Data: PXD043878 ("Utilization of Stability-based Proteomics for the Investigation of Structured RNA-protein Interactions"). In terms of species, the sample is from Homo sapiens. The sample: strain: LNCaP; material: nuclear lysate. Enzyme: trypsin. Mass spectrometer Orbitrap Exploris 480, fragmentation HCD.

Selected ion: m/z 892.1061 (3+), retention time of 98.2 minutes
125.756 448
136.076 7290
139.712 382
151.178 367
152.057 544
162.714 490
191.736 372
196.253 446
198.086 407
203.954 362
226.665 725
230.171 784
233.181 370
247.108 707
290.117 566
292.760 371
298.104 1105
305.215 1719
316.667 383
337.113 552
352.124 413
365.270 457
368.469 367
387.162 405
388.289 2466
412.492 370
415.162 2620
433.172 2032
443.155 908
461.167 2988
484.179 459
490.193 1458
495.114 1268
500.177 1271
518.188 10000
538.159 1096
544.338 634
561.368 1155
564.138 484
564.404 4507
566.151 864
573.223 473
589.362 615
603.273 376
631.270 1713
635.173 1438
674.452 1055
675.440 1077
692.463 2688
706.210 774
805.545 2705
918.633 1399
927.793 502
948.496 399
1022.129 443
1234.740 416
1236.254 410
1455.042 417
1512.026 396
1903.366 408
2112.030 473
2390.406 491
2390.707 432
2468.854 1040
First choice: [+42.0106]-METGRQRGASAEM[+15.9949]FAM[+15.9949]PQGLK[+304.2071] [0.30]; alternatively [+42.0106]-M[+15.9949]ETGRQRGASAEMFAM[+15.9949]PQGLK[+304.2071] [0.15]; alternatively [+42.0106]-M[+15.9949]ETGRQRGASAEM[+15.9949]FAMPQGLK[+304.2071] [0.10]; alternatively something else [0.45]
Peak assignments (first sequence): {"564.404": "y2", "461.167": "b4", "443.155": "b4-H2O", "433.172": "a4", "305.215": "cleaved tag"}